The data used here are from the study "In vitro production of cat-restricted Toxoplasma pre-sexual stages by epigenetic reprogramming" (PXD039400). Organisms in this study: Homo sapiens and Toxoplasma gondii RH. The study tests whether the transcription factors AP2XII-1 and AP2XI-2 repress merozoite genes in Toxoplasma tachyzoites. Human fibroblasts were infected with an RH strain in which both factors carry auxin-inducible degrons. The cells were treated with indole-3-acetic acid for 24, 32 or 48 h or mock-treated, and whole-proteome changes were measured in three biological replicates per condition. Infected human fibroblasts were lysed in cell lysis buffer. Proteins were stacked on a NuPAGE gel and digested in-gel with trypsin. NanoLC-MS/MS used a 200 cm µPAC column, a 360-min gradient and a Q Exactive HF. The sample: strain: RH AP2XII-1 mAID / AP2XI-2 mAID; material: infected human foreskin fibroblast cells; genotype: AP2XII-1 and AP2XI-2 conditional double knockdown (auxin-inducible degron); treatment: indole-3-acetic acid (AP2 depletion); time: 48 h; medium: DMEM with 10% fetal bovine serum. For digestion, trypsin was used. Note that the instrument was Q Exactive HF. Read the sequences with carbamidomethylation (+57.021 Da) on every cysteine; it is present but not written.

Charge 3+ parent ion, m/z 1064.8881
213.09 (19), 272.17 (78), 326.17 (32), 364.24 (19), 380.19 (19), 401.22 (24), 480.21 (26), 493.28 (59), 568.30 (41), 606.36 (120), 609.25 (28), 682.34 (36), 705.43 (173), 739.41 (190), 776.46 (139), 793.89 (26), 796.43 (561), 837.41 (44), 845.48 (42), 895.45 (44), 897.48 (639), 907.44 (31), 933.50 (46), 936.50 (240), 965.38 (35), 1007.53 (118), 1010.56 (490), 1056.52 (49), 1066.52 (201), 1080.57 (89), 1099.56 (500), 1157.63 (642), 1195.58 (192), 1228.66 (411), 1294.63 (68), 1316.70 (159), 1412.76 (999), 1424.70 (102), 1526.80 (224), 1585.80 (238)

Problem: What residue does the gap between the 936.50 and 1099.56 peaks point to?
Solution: Spacing 163.06 -> tyrosine (Y), residue mass 163.06.

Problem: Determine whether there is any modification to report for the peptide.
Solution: No, there is none to report.

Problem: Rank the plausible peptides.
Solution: LLHELVACYPDLLENPSAFLTGPQLEPR
Probability: 99%

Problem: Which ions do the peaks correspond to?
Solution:
  213.09 int. PD
  272.17 y2
  326.17 int. PDL
  364.24 b3
  380.19 int. LHE
  401.22 y3
  493.28 b4
  568.30 int. PDLLE
  606.36 b5
  682.34 int. PDLLEN
  705.43 b6
  739.41 y6
  776.46 b7
  796.43 y7
  897.48 y8
  936.50 b8
  1010.56 y9
  1099.56 b9
  1157.63 y10
  1228.66 y11
  1412.76 y13
  1526.80 y14

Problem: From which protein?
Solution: Uncharacterized protein (BN1205_004700, A0A0F7V752, Toxoplasma gondii), residues 212 to 239; the same sequence is also encoded elsewhere (other genes: 1).

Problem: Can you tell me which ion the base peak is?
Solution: mz=1412.76; ion=y13; description=the last 13 residues (PSAFLTGPQLEPR), charge 1+

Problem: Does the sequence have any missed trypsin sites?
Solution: None were missed.

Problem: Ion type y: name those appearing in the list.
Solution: y2, y3, y6, y7, y8, y9, y10, y11, y13 and y14.